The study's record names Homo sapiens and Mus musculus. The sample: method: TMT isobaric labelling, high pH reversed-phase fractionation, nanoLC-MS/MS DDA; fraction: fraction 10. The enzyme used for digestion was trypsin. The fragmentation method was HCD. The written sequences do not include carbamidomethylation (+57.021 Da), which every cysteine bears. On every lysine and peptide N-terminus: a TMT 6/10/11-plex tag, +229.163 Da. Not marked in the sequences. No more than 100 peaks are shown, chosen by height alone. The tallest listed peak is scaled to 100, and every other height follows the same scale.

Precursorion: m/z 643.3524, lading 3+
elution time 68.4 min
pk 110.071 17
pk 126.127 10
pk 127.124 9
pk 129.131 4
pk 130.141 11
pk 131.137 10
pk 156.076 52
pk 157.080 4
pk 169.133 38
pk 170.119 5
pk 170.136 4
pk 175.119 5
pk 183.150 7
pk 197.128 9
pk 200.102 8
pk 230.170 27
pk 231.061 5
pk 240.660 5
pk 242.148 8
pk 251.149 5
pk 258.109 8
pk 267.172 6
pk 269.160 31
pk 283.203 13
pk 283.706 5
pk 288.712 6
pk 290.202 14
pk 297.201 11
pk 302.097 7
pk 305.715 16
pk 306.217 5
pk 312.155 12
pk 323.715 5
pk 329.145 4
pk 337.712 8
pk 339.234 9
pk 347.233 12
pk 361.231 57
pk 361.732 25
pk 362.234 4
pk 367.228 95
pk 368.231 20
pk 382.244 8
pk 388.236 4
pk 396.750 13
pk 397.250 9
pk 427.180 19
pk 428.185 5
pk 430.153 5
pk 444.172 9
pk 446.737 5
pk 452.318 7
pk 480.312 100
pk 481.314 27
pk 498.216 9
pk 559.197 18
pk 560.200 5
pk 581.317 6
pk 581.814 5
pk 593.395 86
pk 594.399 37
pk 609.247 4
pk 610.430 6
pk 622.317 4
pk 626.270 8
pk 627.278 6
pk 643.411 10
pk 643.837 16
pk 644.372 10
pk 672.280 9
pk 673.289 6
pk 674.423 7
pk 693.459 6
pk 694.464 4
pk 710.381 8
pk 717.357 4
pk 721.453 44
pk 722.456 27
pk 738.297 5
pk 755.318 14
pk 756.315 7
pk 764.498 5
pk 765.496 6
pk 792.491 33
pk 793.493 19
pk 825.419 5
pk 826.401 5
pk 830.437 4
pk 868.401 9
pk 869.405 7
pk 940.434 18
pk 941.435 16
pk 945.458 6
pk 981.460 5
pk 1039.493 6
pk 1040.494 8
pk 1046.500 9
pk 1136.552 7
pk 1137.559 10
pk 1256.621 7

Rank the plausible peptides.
{"HLLQAPVDDAQEILH": "99%"}

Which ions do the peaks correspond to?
[(110.071, "Imm-H"), (126.127, "reporter ion"), (127.124, "reporter ion"), (129.131, "reporter ion"), (130.141, "reporter ion"), (131.137, "reporter ion"), (156.076, "y1"), (157.080, "y1 isotope"), (169.133, "PV-CO internal"), (170.136, "PV-CO internal isotope"), (197.128, "PV internal"), (200.102, "QA internal"), (230.170, "cleaved tag"), (231.061, "DD internal"), (240.660, "b2++"), (242.148, "LQ internal"), (251.149, "y2-H2O"), (258.109, "QE internal"), (269.160, "y2"), (297.201, "b3++"), (302.097, "DDA internal"), (312.155, "PVD internal"), (329.145, "AQE internal"), (339.234, "a1"), (361.231, "b4++"), (361.732, "b4++ isotope"), (362.234, "b4++ 2nd isotope"), (367.228, "b1"), (368.231, "b1 isotope"), (382.244, "y3"), (388.236, "b5-NH3++"), (396.750, "b5++"), (397.250, "b5++ isotope"), (427.180, "PVDD internal"), (428.185, "PVDD internal isotope"), (430.153, "DDAQ internal"), (444.172, "DAQE internal"), (452.318, "a2"), (480.312, "b2"), (481.314, "b2 isotope"), (498.216, "PVDDA internal"), (593.395, "b3"), (594.399, "b3 isotope"), (622.317, "y5-NH3"), (693.459, "a4"), (694.464, "a4 isotope"), (710.381, "y6"), (721.453, "b4"), (722.456, "b4 isotope"), (764.498, "a5"), (792.491, "b5"), (793.493, "b5 isotope"), (940.434, "y8"), (941.435, "y8 isotope"), (1039.493, "y9"), (1040.494, "y9 isotope"), (1136.552, "y10"), (1137.559, "y10 isotope")]

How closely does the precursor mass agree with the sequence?
The theoretical m/z is 643.3528, which gives an error of -0.6 ppm.

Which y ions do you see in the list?
y1, y2, y3, y6, y8, y9 and y10.

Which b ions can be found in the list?
b1, b2, b3, b4 and b5.